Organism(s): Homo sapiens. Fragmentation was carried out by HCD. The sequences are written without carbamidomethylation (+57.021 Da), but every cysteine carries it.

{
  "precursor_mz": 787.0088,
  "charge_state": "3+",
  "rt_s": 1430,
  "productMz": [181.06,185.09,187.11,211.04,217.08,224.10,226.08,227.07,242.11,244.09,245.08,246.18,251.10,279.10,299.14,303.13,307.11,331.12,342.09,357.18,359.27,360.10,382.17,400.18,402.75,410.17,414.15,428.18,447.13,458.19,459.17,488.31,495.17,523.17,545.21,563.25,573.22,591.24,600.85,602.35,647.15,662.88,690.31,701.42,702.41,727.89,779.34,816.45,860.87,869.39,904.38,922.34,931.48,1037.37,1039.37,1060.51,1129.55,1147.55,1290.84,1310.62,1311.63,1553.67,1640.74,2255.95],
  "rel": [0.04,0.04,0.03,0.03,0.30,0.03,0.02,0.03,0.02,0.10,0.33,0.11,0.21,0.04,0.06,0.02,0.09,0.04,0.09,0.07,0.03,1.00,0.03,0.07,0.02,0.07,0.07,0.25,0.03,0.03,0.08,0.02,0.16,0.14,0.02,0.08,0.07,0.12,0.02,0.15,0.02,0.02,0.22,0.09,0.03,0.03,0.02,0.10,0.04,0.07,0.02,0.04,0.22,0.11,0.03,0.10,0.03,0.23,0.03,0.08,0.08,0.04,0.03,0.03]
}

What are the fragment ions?
185.09	internal PS
217.08	a2
224.10	internal PSG-H2O
226.08	internal NE-H2O
227.07	b2-H2O
242.11	internal PSG
244.09	internal NE
245.08	b2
246.18	y2
251.10	internal YS
279.10	internal DY
299.14	internal PSGG
331.12	internal SGGE
342.09	b3-H2O
357.18	internal NEL
359.27	y3
360.10	b3
428.18	internal PSGGE
447.13	internal SEDD
458.19	internal DVNE
459.17	internal EDDV
488.31	y4
495.17	a4
523.17	b4
591.24	internal PSGGEY
602.35	y5
701.42	y6
816.45	y7
860.87	y16-NH3²⁺
869.39	y16²⁺
931.48	y8
1060.51	y9
1129.55	y10-H2O
1147.55	y10
1310.62	y11
1311.63	y11 M+1
1640.74	y15

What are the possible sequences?
DEDYVPSGGEYSEDDVNELVK (confidence 0.99)

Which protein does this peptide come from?
Craniofacial development protein 1 (CFDP1, Q9UEE9), residues 15 to 35.

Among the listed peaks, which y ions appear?
y2, y3, y4, y5, y6, y7, y8, y9, y10, y11, y15 and y16.